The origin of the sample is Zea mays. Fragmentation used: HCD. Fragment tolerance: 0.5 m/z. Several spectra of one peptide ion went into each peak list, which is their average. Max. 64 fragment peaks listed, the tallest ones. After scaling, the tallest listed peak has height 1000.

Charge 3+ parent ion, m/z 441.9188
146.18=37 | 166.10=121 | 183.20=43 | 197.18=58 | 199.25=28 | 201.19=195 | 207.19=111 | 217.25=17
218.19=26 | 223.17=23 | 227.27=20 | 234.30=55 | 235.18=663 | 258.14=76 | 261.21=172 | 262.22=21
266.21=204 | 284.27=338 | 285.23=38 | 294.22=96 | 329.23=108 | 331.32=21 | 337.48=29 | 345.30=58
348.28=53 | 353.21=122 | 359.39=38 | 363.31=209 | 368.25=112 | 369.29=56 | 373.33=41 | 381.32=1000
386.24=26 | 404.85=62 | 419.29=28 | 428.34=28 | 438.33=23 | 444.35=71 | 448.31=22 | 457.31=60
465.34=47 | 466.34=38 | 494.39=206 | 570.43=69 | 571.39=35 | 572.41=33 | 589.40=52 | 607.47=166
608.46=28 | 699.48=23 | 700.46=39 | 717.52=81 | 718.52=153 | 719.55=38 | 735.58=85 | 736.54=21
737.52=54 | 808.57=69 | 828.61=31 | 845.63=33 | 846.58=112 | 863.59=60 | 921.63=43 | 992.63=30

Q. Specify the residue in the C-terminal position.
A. Lysine (K).

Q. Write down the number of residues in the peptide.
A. The peptide is 11 residues long.

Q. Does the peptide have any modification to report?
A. No modifications to list.

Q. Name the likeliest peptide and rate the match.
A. {"FLAEQQLLPHK": "high, 99%"}

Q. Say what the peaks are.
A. 284.27 y2+, 381.32 y3+, 494.39 y4+, 607.47 y5+, 735.58 y6+, 368.25 y6++, 863.59 y7+, 992.63 y8+, 261.21 b2+, 717.52 b6+, 266.21 y2-H2O+, 363.31 y3-H2O+, 718.52 y6-NH3+, 846.58 y7-NH3+, 608.46 y5+ M+1, 719.55 y6-NH3+ M+1, 736.54 y6+ M+1

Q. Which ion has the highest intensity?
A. Assignment for m/z 381.32: y3+, i.e. the last 3 residues (PHK), charge 1+.

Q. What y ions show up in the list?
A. y2, y3, y4, y5, y6, y7 and y8.

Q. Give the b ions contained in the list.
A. b2 and b6.

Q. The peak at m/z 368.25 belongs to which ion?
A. The peak at m/z 368.25 belongs to y6++, i.e. the last 6 residues (QLLPHK), charge 2+.